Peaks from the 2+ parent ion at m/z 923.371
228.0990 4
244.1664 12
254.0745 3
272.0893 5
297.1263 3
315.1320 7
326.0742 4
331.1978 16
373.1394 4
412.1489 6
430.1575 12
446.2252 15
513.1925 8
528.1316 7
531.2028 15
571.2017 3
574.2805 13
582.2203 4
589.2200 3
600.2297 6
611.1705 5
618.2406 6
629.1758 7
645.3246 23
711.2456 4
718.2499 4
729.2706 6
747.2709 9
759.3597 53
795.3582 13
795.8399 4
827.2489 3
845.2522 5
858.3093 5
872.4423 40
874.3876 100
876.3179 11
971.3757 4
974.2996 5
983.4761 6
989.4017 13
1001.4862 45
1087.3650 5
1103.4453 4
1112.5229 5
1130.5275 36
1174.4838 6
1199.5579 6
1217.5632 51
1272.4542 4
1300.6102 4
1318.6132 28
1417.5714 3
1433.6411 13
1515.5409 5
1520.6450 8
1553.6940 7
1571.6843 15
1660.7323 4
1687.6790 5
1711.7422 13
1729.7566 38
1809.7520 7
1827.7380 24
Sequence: SAS[Phospho]SDTSEELNAQDSPK
How sure: leaning, 75%
Alternatives: S[Phospho]ASSDTSEELNAQDSPK (doubtful, 20%)
Source protein: Na(+)/H(+) exchange regulatory cofactor NHE-RF1 (Nherf1, Q9JJ19)
Protein positions: 285-301
Measured neutral mass: 1844.727 Da
Ions assigned (first sequence):
* 228.0990 = b3-H3PO4
* 244.1664 = y2
* 315.1320 = b4-H3PO4
* 326.0742 = b3
* 331.1978 = y3
* 430.1575 = b5-H3PO4
* 446.2252 = y4
* 528.1316 = b5
* 531.2028 = b6-H3PO4
* 574.2805 = y5
* 611.1705 = b6-H2O
* 618.2406 = b7-H3PO4
* 629.1758 = b6
* 645.3246 = y6
* 747.2709 = b8-H3PO4
* 759.3597 = y7
* 795.3582 = y15-H3PO4++
* 827.2489 = b8-H2O
* 845.2522 = b8
* 872.4423 = y8
* 874.3876 = parent-H3PO4++
* 876.3179 = b9-H3PO4
* 974.2996 = b9
* 983.4761 = y9-H2O
* 989.4017 = b10-H3PO4
* 1001.4862 = y9
* 1087.3650 = b10
* 1103.4453 = b11-H3PO4
* 1112.5229 = y10-H2O
* 1130.5275 = y10
* 1174.4838 = b12-H3PO4
* 1199.5579 = y11-H2O
* 1217.5632 = y11
* 1272.4542 = b12
* 1300.6102 = y12-H2O
* 1318.6132 = y12
* 1417.5714 = b14-H3PO4
* 1433.6411 = y13
* 1515.5409 = b14
* 1520.6450 = y14
* 1660.7323 = y16-H3PO4
* 1687.6790 = y15

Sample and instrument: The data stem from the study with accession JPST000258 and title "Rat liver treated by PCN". The sample material stems from Rattus rattus. Rats received repeated oral doses of the PXR agonist pregnenolone 16alpha-carbonitrile (PCN) for 7 days, and liver was analysed by transcriptomics, proteomics, phosphoproteomics and metabolomics to understand PXR roles in non-genotoxic signalling and energy homeostasis. Homogenate supernatant, membrane and cytosolic fractions were analysed. Conditions of this sample: material: liver. Digested with trypsin. The instrument in this experiment was TripleTOF 5600.